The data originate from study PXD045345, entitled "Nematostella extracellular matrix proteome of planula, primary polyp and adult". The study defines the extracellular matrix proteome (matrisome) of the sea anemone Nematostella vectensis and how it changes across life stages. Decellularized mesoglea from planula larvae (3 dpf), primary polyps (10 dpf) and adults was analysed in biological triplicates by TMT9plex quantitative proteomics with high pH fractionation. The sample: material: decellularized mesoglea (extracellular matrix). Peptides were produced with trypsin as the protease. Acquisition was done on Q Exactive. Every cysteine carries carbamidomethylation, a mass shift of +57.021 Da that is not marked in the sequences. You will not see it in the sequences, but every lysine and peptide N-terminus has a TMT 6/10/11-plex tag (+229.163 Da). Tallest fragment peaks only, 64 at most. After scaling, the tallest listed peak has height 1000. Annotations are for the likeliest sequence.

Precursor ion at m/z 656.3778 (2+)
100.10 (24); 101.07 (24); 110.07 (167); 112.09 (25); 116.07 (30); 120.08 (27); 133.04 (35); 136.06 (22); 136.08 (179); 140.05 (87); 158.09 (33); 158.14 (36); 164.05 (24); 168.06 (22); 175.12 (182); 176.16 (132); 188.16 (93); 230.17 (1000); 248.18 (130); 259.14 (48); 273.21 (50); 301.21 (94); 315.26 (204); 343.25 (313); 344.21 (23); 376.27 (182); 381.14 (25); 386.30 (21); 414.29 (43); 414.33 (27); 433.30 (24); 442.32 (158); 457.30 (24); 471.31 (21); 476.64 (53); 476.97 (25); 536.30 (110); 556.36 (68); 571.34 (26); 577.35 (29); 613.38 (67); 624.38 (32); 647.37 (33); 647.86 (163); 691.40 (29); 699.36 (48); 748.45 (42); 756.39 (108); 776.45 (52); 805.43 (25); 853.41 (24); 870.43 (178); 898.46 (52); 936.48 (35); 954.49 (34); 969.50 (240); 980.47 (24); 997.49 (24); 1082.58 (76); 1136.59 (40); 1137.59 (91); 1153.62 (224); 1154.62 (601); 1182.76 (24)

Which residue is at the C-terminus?
K, that is, lysine.

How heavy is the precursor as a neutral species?
1310.741 Da, calculated as (m/z − 1.00728) × 2.

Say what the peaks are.
mz,ion
376.27,y1
536.30,y2
699.36,y3
756.39,y4
870.43,y5
969.50,y6
343.25,b1
442.32,b2
556.36,b3
613.38,b4
776.45,b5
936.48,b6
853.41,y5-NH3
315.26,a1
414.33,a2
748.45,a5
647.37,parent-H2O²⁺
647.86,parent-NH3²⁺
133.04,imm(C(cam))
136.08,imm(Y)
230.17,intact tag

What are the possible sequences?
#1 IVNGYCK, confident

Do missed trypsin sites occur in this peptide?
It has none.

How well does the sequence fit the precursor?
The mass error is -0.9 ppm, as the calculated m/z is 656.3784.

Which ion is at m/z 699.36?
m/z: 699.36 | Ion: y3 | Description: the last 3 residues (YCK), charge 1+